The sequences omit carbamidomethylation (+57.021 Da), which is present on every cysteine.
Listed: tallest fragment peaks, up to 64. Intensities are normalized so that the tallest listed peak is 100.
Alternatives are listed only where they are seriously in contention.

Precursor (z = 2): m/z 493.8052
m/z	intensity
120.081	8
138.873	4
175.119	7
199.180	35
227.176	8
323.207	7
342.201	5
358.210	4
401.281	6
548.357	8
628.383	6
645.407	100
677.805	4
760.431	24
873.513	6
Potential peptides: {"ILDPFIIR": "99%"}
Modifications: none
Chemical formula: C48H79N11O11
Precursor mass error: -0.2 ppm
Matched intensity: 96%
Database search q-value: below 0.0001
Precursor neutral mass: 985.596 Da
Fragment matches: imm. F 120.081, y1 175.119, a2 199.180, b2 227.176, y5 2+ 323.207, b3 342.201, internal PFI 358.210, y3 401.281, y4 548.357, y5-NH3 628.383, y5 645.407, y6 760.431, y7 873.513

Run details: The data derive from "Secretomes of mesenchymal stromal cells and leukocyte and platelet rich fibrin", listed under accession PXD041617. Organism of origin: Homo sapiens. Sample details: material: L-PRF conditioned medium; extract: conditioned medium, 3 kDa ultrafiltration. Proteins were digested with trypsin. Acquisition: HCD on LTQ Orbitrap Elite.